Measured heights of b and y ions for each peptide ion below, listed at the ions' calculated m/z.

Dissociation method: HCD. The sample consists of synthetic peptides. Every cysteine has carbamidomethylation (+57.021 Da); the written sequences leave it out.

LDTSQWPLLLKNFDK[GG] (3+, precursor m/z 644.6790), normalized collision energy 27
229.118 = 1.00 [b2]
1201.694 = 0.96 [y9]
852.459 = 0.79 [y13++]
694.390 = 0.75 [y10++]
601.351 = 0.62 [y9++]
909.973 = 0.56 [y14++]
261.156 = 0.51 [y1]
878.473 = 0.46 [y6]
765.389 = 0.38 [y5]
991.557 = 0.35 [y7]
801.936 = 0.34 [y12++]
330.166 = 0.20 [b3]
758.420 = 0.19 [y11++]
731.336 = 0.18 [b6]
376.183 = 0.17 [y2]
836.441 = 0.15 [b14++]
1104.641 = 0.15 [y8]
637.294 = 0.12 [y4]
1387.773 = 0.12 [y10]
523.251 = 0.09 [y3]
545.257 = 0.09 [b5]
417.198 = 0.06 [b4]
1054.557 = 0.06 [b9]

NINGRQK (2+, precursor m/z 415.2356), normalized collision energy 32
602.337 = 1.00 [y5]
488.294 = 0.16 [y4]
358.214 = 0.10 [y6++]
228.134 = 0.08 [b2]
301.672 = 0.08 [y5++]
147.113 = 0.05 [y1]
715.421 = 0.05 [y6]
555.300 = 0.02 [b5]
431.272 = 0.01 [y3]
683.358 = 0.01 [b6]

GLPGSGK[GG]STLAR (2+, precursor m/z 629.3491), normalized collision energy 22
544.296 = 1.00 [y10++]
1087.585 = 0.03 [y10]
846.479 = 0.01 [y7]
990.533 = 0.01 [y9]

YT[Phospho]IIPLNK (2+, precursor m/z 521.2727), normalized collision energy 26
471.293 = 1.00 [y4]
584.377 = 0.33 [y5]
697.461 = 0.28 [y6]
345.085 = 0.11 [b2]
261.156 = 0.09 [y2]
458.169 = 0.08 [b3]
147.113 = 0.06 [y1]
878.475 = 0.06 [y7]
571.253 = 0.05 [b4]
374.240 = 0.02 [y3]

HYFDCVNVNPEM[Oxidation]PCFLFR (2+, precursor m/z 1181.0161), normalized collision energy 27
1149.478 = 1.00 [b9]
1212.554 = 0.43 [y9]
301.130 = 0.40 [b2]
1035.435 = 0.37 [b8]
1326.597 = 0.32 [y10]
839.423 = 0.25 [y6]
563.225 = 0.15 [b4]
1539.708 = 0.15 [y12]
822.324 = 0.13 [b6]
936.367 = 0.12 [b7]
448.198 = 0.08 [b3]
723.255 = 0.04 [b5]
1425.665 = 0.04 [y11]
1522.609 = 0.04 [b12]
1913.834 = 0.04 [y15]
175.119 = 0.03 [y1]
322.187 = 0.03 [y2]
435.271 = 0.03 [y3]

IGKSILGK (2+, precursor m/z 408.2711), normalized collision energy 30
702.451 = 1.00 [y7]
517.334 = 0.45 [y5]
147.113 = 0.31 [y1]
204.134 = 0.28 [y2]
351.729 = 0.26 [y7++]
645.429 = 0.18 [y6]
499.324 = 0.14 [b5]
171.113 = 0.13 [b2]
317.218 = 0.13 [y3]
323.218 = 0.13 [y6++]
386.240 = 0.09 [b4]
430.302 = 0.07 [y4]
612.408 = 0.05 [b6]

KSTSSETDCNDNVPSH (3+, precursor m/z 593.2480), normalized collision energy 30
340.162 = 1.00 [y3]
836.363 = 0.20 [b8]
620.289 = 0.19 [b6]
156.077 = 0.18 [y1]
439.230 = 0.16 [y4]
668.300 = 0.14 [y6]
553.273 = 0.13 [y5]
782.343 = 0.11 [y7]
719.791 = 0.10 [b13++]
721.336 = 0.10 [b7]
243.109 = 0.09 [y2]
613.236 = 0.08 [b11++]
471.690 = 0.06 [y8++]
670.257 = 0.06 [b12++]
418.685 = 0.05 [b8++]
491.246 = 0.05 [b5]
996.394 = 0.05 [b9]
404.214 = 0.04 [b4]
317.182 = 0.03 [b3]
942.373 = 0.03 [y8]
216.134 = 0.02 [b2]
361.172 = 0.02 [b7++]
391.675 = 0.02 [y7++]
498.701 = 0.02 [b9++]
555.722 = 0.02 [b10++]
1225.464 = 0.02 [b11]
170.584 = 0.01 [y3++]
529.204 = 0.01 [y9++]
1057.400 = 0.01 [y9]
1110.437 = 0.01 [b10]

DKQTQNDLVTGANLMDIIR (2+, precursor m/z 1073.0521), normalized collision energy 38
1103.588 = 1.00 [y10]
401.287 = 0.79 [y3]
1002.540 = 0.56 [y9]
175.119 = 0.53 [y1]
1202.656 = 0.48 [y11]
372.188 = 0.38 [b3]
244.129 = 0.34 [b2]
1315.740 = 0.33 [y12]
473.235 = 0.17 [b4]
874.482 = 0.17 [y7]
1430.767 = 0.17 [y13]
288.203 = 0.14 [y2]
516.314 = 0.14 [y4]
647.354 = 0.14 [y5]
1544.810 = 0.14 [y14]
760.439 = 0.12 [y6]
945.519 = 0.11 [y8]
715.337 = 0.09 [b6]
830.364 = 0.08 [b7]
601.294 = 0.07 [b5]
1773.916 = 0.03 [y16]
929.454 = 0.02 [b17++]
1042.516 = 0.02 [b9]
1672.869 = 0.02 [y15]